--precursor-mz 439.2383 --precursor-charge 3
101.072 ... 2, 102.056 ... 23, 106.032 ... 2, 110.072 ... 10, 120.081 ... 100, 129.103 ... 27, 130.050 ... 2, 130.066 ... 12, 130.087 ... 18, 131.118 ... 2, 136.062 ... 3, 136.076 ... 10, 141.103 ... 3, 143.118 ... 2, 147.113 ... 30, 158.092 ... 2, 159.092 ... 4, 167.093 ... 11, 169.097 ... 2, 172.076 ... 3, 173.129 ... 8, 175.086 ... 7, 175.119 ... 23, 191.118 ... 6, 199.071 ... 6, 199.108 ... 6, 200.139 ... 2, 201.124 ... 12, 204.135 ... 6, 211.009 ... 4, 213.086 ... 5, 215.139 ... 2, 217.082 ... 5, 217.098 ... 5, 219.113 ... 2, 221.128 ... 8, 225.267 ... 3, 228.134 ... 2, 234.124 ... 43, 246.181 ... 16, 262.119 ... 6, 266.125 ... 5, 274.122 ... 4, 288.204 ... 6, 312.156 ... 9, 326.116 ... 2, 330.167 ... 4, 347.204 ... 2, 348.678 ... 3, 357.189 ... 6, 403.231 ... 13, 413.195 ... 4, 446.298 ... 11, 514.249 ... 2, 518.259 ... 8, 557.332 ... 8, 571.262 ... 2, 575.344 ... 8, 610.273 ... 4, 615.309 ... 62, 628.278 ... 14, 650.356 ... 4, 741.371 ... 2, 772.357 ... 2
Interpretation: FAH[Carbamidomethyl]TNIESLVK
Certainty: weak
Alternatives: [Carbamidomethyl]-FAHTNIESLVK - weak
The doubt is over which residue is modified.
Source protein: Protein disulfide-isomerase A3 (Pdia3, P27773)
Residues: 184-194
Neutral mass: 1314.693 Da
Fragment matches, taking the likeliest candidate:
147.11 y1
246.18 y2
446.30 y4
575.34 y5
219.11 b2
413.20 b3
514.25 b4
628.28 b5
741.37 b6
129.10 y1-H2O
130.09 y1-NH3
215.14 y4-NH3^2+
557.33 y5-H2O
610.27 b5-H2O
191.12 a2
312.16 int(IES-H2O)
330.17 int(IES)
102.06 immonium E
110.07 immonium H
120.08 immonium F

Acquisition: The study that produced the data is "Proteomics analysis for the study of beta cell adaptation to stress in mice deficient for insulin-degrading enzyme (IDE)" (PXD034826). The sample was prepared from Mus musculus. The study asks how deficiency of insulin-degrading enzyme (IDE) affects protein homeostasis and the unfolded protein response in pancreatic beta cells. Islets from three IDE knockout and three wild-type non-obese diabetic (NOD) mice were compared by label-free proteomics, each sample injected three times. Recorded for this sample: strain: NOD; material: pancreatic islets. Protease for the digest: trypsin. Acquired on timsTOF. Charge deconvolution was applied to those fragments whose charge was readable.